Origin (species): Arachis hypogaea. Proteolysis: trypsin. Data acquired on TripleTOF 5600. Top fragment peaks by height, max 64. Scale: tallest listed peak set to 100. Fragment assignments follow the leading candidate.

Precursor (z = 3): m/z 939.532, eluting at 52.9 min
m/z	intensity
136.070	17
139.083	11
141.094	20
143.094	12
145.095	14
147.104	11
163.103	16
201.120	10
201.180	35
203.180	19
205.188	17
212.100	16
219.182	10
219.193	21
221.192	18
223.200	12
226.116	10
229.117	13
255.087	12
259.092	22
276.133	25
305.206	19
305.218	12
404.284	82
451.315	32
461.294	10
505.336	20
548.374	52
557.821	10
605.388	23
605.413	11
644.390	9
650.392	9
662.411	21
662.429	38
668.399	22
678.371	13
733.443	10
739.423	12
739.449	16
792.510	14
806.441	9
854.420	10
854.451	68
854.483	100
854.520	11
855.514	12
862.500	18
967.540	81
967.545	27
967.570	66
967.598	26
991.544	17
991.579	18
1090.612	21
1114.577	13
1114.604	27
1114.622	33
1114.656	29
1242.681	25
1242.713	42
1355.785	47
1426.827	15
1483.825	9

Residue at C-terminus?
The residue is lysine (K).

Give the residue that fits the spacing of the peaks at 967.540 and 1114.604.
A gap of 147.064 fits phenylalanine (F), residue mass 147.068.

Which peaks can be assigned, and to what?
b(1) 404.284
b(6) 967.540
b(5) 854.451
y(2) 548.374
b(9) 1355.785
y(1) 451.315
b(7) 1114.604
b(8) 1242.681
y(3) 605.388
b(3) 668.399
y(8) 1090.612
y(4) 662.411
b(2) 505.336
y(6) 862.500
y(7) 991.544
b(4) 739.423
y(5) 733.443
b(11) 1483.825
b(3)-H2O 650.392

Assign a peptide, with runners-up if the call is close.
[iTRAQ8plex]-VTYADLFQLAGATAVEEAGGPK[iTRAQ8plex] - 99%